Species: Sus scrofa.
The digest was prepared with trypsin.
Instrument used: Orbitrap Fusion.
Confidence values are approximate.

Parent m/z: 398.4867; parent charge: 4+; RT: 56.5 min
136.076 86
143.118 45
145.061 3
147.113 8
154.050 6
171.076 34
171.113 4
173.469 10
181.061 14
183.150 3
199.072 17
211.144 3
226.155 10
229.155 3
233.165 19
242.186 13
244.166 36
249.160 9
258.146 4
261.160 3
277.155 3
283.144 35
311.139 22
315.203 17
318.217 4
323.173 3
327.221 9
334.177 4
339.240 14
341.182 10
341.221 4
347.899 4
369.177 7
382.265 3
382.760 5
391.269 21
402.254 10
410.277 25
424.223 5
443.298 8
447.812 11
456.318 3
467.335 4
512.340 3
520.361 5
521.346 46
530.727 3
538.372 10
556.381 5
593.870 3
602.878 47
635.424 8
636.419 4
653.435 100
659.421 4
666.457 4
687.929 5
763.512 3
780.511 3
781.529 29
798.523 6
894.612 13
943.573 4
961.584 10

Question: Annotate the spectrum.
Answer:
- 147.11: y1 +K
- 244.17: y2 +P
- 315.20: y3 +A
- 443.30: y4 +K
- 556.38: y5 +L
- 653.44: y6 +P
- 327.22: y6++
- 781.53: y7 +K
- 391.27: y7++
- 894.61: y8 +I
- 447.81: y8++
- 521.35: y9++ +F
- 347.90: y9+++
- 602.88: y10++ +Y
- 402.25: y10+++
- 659.42: y11++ +L
- 687.93: y12++ +G
- 226.16: y2-H2O
- 382.76: y7-NH3++
- 199.07: b2-H2O
- 369.18: b4-H2O
- 143.12: internal-GL-CO
- 145.06: internal-SG
- 171.11: internal-GL
- 183.15: internal-PL-CO
- 211.14: internal-PL
- 233.17: internal-FI-CO
- 242.19: internal-IK
- 249.16: internal-LY-CO
- 258.15: internal-SGL
- 261.16: internal-FI
- 277.16: internal-LY
- 283.14: internal-YF-CO
- 311.14: internal-YF
- 334.18: internal-GLY
- 339.24: internal-IKP
- 410.28: internal-PLKA
- 424.22: internal-LYF
- 467.34: internal-KPLK
- 136.08: imm. Y

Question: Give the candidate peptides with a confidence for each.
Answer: ESGLYFIKPLKAPK (firm, 99%)

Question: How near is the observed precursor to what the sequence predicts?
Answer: That is an error of -0.3 ppm, since the calculated m/z is 398.4868.